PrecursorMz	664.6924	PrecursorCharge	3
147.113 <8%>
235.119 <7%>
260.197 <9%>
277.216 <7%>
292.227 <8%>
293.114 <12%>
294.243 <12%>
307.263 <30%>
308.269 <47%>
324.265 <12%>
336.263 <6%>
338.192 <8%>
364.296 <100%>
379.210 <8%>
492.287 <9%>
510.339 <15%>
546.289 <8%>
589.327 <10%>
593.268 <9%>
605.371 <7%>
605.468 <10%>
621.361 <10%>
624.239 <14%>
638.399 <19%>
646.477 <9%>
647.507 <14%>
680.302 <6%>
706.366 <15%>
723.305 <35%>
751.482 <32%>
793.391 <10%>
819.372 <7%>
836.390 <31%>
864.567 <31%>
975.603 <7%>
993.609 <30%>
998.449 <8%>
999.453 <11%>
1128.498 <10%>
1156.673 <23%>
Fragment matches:
y1 147.113
int PH 235.119
y2 260.197
int YE 293.114
int LQH 379.210
y4 510.339
int PHSGDV 593.268
b6 624.239
y5 638.399
b7 723.305
y6 751.482
b8 836.390
y7 864.567
y8-H2O 975.603
y8 993.609
b9 999.453
b10 1128.498
y9 1156.673
Sequences that fit:
1. (+43.01)-SPHSGDVLYELLQHILK	near certain
PTMs: carbamylation on the N-terminus; Elemental formula: C90H142N24O27; Mass error: +3.9 ppm; Explained intensity: 47%; Bond coverage: 10 of 16; Source protein: Transcription factor ETV6 (ETV6, P41212); Protein positions: 106-122; Taxon: Homo sapiens

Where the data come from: The origin of the sample is Homo sapiens. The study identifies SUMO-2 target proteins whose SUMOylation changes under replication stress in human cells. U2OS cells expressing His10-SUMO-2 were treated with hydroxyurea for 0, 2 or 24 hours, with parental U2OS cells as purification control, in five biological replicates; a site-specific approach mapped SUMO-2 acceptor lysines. Sample details: strain: U2OS; treatment: untreated; time: 0 h; extract: His10-SUMO-2 conjugate purification (denaturing). Protein digestion was performed with trypsin. Method used for fragmentation: HCD.